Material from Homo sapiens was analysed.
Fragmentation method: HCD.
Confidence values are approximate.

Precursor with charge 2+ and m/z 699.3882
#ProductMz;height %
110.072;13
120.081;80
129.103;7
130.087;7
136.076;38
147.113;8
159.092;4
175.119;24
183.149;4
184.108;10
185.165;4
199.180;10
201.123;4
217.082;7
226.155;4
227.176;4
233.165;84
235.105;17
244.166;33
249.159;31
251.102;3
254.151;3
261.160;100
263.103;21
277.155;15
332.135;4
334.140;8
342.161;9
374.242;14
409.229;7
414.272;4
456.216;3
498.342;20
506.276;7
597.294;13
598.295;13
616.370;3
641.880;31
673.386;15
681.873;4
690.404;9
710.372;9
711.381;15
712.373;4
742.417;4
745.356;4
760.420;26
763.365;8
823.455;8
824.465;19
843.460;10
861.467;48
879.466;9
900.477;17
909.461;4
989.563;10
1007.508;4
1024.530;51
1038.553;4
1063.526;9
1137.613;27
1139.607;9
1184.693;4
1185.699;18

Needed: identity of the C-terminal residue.
Lysine, written K.

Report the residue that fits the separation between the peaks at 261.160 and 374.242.
A gap of 113.082 fits leucine or isoleucine (L/I), residue mass 113.084.

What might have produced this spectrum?
1. LFIYTSGTTGLPK [very high, 99%]

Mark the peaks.
F immonium 120.081
y1-H2O 129.103
y1-NH3 130.087
Y immonium 136.076
y1 147.113
y2-H2O 226.155
a2 233.165
y2 244.166
IY-CO internal 249.159
b2 261.160
IY internal 277.155
b3 374.242
y4 414.272
y6 616.370
y7 673.386
y8 760.420
y9-H2O 843.460
y9 861.467
y10-NH3 1007.508
y10 1024.530
y11 1137.613

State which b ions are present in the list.
b2 and b3.

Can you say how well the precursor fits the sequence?
The theoretical value, m/z 699.3874, yields a relative error of +1.2 ppm.

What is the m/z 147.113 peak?
m/z 147.113 represents y1, namely the last residue (K), charge 1+.

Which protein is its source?
Long-chain fatty acid transport protein 5 (SLC27A5, Q9Y2P5), residues 291 to 303.